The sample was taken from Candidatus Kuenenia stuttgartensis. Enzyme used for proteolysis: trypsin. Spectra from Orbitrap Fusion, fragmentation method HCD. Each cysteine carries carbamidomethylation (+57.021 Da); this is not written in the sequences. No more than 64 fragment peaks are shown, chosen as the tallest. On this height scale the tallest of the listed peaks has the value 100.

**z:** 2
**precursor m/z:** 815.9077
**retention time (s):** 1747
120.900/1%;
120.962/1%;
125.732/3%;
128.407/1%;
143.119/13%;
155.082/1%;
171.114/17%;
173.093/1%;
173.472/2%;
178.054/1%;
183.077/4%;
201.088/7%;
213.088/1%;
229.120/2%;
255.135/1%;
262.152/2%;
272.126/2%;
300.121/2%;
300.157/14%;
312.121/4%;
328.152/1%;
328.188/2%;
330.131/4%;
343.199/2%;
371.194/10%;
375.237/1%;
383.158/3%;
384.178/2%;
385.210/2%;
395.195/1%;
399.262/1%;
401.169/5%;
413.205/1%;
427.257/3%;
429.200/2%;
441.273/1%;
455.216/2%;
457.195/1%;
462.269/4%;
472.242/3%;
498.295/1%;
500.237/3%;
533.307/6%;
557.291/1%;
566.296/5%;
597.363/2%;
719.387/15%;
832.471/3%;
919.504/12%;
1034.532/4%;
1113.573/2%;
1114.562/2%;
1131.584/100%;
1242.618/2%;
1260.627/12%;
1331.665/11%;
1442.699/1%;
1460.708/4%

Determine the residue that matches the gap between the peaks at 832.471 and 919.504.
A difference of 87.033 is observed; it matches serine (S), residue mass 87.032.

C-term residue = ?
Arginine (R).

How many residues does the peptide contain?
Residues: 15.

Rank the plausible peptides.
AVEAEPDSIWASLSR 99%

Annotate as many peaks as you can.
y2 (262.152) | y3 (375.237) | y4 (462.269) | y5 (533.307) | y6 (719.387) | y7 (832.471) | y8 (919.504) | y9 (1034.532) | y10 (1131.584) | y10++ (566.296) | y11 (1260.627) | y12 (1331.665) | y13 (1460.708) | b2 (171.114) | b3 (300.157) | b4 (371.194) | b5 (500.237) | y10-H2O (1113.573) | y10-NH3 (1114.562) | y10-H2O++ (557.291) | y11-H2O (1242.618) | y13-H2O (1442.699) | a2 (143.119) | a4 (343.199) | a5 (472.242) | internal-EA-CO (173.093) | internal-EA-H2O (183.077) | internal-EA (201.088) | internal-PD (213.088) | internal-VE (229.120) | internal-PDS (300.121) | internal-EAE-H2O (312.121) | internal-EAE (330.131) | internal-PDSI (413.205) | internal-VEAE (429.200)

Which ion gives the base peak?
At m/z 1131.584 the ion is y10, which denotes the last 10 residues (PDSIWASLSR), charge 1+.

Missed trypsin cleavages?
No.